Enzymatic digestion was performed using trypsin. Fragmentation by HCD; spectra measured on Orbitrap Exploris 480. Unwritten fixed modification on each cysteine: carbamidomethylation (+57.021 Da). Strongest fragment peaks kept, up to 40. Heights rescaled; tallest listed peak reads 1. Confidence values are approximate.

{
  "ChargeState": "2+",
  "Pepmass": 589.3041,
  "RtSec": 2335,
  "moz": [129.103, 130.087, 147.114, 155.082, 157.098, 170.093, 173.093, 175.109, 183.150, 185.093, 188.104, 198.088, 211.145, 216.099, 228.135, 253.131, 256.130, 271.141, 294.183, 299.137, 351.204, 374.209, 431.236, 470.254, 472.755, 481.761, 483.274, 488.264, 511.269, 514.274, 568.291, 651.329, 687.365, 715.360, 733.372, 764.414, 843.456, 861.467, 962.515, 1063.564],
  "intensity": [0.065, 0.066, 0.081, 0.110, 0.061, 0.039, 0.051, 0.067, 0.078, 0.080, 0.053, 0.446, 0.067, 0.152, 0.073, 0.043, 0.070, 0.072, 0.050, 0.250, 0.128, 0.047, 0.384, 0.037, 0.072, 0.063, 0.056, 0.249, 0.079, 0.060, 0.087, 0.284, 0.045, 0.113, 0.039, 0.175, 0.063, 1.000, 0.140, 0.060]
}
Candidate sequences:
  [+43.0058]-ATTPLYHGFK (probable)
Modifications: carbamylation on the N-terminus; Molecular formula: C55H80N14O15; Theoretical neutral mass: 1176.5928 Da; Precursor error: +0.8 ppm; Intensity explained: 82%; Bonds covered: 9 of 9
Ions assigned: 129.103 y1-H2O | 130.087 y1-NH3 | 147.114 y1 | 183.150 int. PL-CO | 188.104 a2 | 198.088 b2-H2O | 211.145 int. PL | 216.099 b2 | 294.183 y2 | 299.137 b3-H2O | 351.204 y3 | 374.209 int. PLY | 431.236 y7++ | 470.254 y4-H2O | 472.755 y8-H2O++ | 481.761 y8++ | 488.264 y4 | 511.269 int. PLYH | 568.291 int. PLYHG | 651.329 y5 | 715.360 int. PLYHGF | 764.414 y6 | 861.467 y7 | 962.515 y8 | 1063.564 y9